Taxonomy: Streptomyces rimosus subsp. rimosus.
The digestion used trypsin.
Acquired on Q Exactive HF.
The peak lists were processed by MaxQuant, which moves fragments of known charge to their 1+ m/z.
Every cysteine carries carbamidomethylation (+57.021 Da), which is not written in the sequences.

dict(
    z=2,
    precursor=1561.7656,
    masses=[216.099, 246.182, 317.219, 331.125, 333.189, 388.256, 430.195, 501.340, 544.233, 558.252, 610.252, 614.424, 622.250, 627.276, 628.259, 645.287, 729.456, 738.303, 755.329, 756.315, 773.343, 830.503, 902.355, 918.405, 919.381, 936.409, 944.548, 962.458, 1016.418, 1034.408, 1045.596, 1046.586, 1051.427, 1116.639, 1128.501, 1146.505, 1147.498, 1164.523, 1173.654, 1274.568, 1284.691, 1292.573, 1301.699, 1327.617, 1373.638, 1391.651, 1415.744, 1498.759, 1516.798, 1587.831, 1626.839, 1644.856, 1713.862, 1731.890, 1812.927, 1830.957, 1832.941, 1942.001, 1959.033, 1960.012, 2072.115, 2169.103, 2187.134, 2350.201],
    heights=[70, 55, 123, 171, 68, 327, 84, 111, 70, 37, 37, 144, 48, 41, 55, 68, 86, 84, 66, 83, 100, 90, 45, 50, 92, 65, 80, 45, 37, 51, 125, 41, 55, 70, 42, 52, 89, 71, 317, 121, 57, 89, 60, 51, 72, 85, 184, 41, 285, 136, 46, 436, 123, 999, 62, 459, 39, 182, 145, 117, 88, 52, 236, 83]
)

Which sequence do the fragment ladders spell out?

The precursor ion (m/z 1561.7656, charge 2+) has a neutral mass of 3121.517 Da.

y ions read from the C-terminal end; the starting point is water plus a proton (19.018):
y2 246.182: +227.164 = perhaps K + V (order unknown)
y3 317.219: +71.037 = A
y4 388.256: +71.037 = A
y5 501.340: +113.084 = L/I
y6 614.424: +113.084 = L/I
y7 729.456: +115.032 = D
y8 830.503: +101.047 = T
y9 944.548: +114.045 = N
y10 1045.596: +101.048 = T
y11 1116.639: +71.043 = A
y12 1173.654: +57.015 = G
y13 1301.699: +128.045 = Q
y14 1415.744: +114.045 = N
y15 1516.798: +101.054 = T
y16 1587.831: +71.033 = A
y17 1644.856: +57.025 = G
y18 1731.890: +87.034 = S
y19 1830.957: +99.067 = V
y20 1959.033: +128.076 = Q
y21 2072.115: +113.082 = L/I
y22 2187.134: +115.019 = D
y23 2350.201: +163.067 = Y
Final y -> MH+: 772.32 = an open gap

Here is the b series, read from the N-terminus and starting from a proton (1.007):
b2 216.099: +215.092 = perhaps N + T, or Q + S (order unknown)
b3 331.125: +115.026 = D
b4 430.195: +99.070 = V
b5 544.233: +114.038 = N
b6 645.287: +101.054 = T
b7 773.343: +128.056 = Q
b8 936.409: +163.066 = Y
b9 1051.427: +115.018 = D
b10 1164.523: +113.096 = L/I
b11 1292.573: +128.050 = Q
b12 1391.651: +99.078 = V

These steps get as far as [215.092]DVNTQYDLQVSGATNQGATNTDLLAA[227.164], leaving the gaps open. L = Leu or Ile.

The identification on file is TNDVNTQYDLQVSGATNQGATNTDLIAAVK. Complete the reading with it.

TN weighs 215.091, for the gap of 215.092.
VK weighs 227.163, for the gap of 227.164.
The peptide's calculated mass is 3121.516 Da.

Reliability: confident
Fragment matches:
216.099 → b2
246.182 → y2
317.219 → y3
331.125 → b3
388.256 → y4
430.195 → b4
501.340 → y5
544.233 → b5
614.424 → y6
627.276 → b6-H2O
628.259 → b6-NH3
645.287 → b6
729.456 → y7
755.329 → b7-H2O
756.315 → b7-NH3
773.343 → b7
830.503 → y8
918.405 → b8-H2O
919.381 → b8-NH3
936.409 → b8
944.548 → y9
1034.408 → b9-NH3
1045.596 → y10
1051.427 → b9
1116.639 → y11
1146.505 → b10-H2O
1147.498 → b10-NH3
1164.523 → b10
1173.654 → y12
1274.568 → b11-H2O
1284.691 → y13-NH3
1292.573 → b11
1301.699 → y13
1373.638 → b12-H2O
1391.651 → b12
1415.744 → y14
1498.759 → y15-H2O
1516.798 → y15
1587.831 → y16
1626.839 → y17-H2O
1644.856 → y17
1713.862 → y18-H2O
1731.890 → y18
1812.927 → y19-H2O
1830.957 → y19
1942.001 → y20-NH3
1959.033 → y20
2072.115 → y21
2169.103 → y22-H2O
2187.134 → y22
2350.201 → y23